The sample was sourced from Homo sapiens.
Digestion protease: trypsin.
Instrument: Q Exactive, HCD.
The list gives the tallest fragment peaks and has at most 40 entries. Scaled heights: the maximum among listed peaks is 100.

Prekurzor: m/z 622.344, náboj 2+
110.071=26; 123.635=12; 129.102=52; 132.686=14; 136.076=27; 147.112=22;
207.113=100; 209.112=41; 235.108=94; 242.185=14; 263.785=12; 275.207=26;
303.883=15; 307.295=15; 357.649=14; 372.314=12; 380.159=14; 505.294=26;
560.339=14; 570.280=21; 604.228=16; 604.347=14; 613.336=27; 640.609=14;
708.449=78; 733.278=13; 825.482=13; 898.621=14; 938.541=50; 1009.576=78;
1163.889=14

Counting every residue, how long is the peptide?
Its length is 11 residues.

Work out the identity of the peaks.
147.112 y1 +K, 275.207 y2 +K, 708.449 y6, 938.541 y8 +TE, 1009.576 y9 +A, 505.294 y9++, 235.108 b2 +AY, 129.102 y1-H2O, 207.113 a2, 613.336 prec-H2O++, 110.071 imm H, 136.076 imm Y

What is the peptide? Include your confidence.
AYATEPHAKKK (near certain)

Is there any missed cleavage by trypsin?
Missed sites: 2, after K9 and K10.